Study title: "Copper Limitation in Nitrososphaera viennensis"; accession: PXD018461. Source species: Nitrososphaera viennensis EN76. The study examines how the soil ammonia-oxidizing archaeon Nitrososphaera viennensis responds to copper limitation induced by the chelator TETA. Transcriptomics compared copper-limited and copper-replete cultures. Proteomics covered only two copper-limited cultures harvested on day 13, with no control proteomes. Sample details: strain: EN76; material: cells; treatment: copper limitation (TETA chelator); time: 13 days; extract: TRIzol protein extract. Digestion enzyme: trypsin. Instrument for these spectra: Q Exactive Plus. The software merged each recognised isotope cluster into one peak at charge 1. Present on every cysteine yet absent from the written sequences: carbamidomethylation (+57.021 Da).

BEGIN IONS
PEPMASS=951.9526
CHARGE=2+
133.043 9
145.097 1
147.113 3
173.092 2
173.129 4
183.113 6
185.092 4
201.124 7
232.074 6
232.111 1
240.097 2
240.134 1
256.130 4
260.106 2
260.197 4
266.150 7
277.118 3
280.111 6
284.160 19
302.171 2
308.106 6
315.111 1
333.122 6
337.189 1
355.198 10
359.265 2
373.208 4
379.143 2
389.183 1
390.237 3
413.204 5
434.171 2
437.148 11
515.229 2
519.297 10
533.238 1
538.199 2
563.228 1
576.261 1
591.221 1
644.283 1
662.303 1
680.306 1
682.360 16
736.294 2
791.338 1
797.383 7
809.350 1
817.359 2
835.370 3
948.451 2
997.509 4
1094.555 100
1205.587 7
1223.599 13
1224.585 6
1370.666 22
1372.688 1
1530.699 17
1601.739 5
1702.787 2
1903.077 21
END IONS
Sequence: VTTACFEPSLDYCVLK (very strong, 99%)
Modifications: only the fixed ones | Elemental formula: C84H131N19O27S2 | Theoretical neutral mass: 1901.8903 Da | From protein: Carbamoyl phosphate synthase arginine-specific large chain (carB, A0A060HEI9) | Protein positions: 278-293 | Order not shown by the fragments: V1-T2, S9-L10
Fragment matches:
| m/z | ion |
|---|---|
| 147.113 | y(1) |
| 260.197 | y(2) |
| 359.265 | y(3) |
| 519.297 | y(4) |
| 682.360 | y(5) |
| 797.383 | y(6) |
| 997.509 | y(8) |
| 1094.555 | y(9) |
| 1223.599 | y(10) |
| 1370.666 | y(11) |
| 1530.699 | y(12) |
| 1601.739 | y(13) |
| 1702.787 | y(14) |
| 201.124 | b(2) |
| 302.171 | b(3) |
| 373.208 | b(4) |
| 533.238 | b(5) |
| 680.306 | b(6) |
| 809.350 | b(7) |
| 1205.587 | y(10)-H2O |
| 183.113 | b(2)-H2O |
| 284.160 | b(3)-H2O |
| 355.198 | b(4)-H2O |
| 515.229 | b(5)-H2O |
| 662.303 | b(6)-H2O |
| 791.338 | b(7)-H2O |
| 173.129 | a(2) |
| 145.097 | internal TA-CO |
| 173.092 | internal TA |
| 185.092 | internal PS |
| 232.074 | internal AC |
| 232.111 | internal CV-CO |
| 260.106 | internal CV |
| 277.118 | internal FE |
| 280.111 | internal CF-CO |
| 308.106 | internal CF |
| 315.111 | internal TAC-H2O |
| 333.122 | internal TAC |
| 379.143 | internal ACF |
| 413.204 | internal PSLD |
| 434.171 | internal TTAC |
| 437.148 | internal CFE |
| 538.199 | internal DYCV |
| 736.294 | internal PSLDYC |
| 133.043 | immonium C(cam) |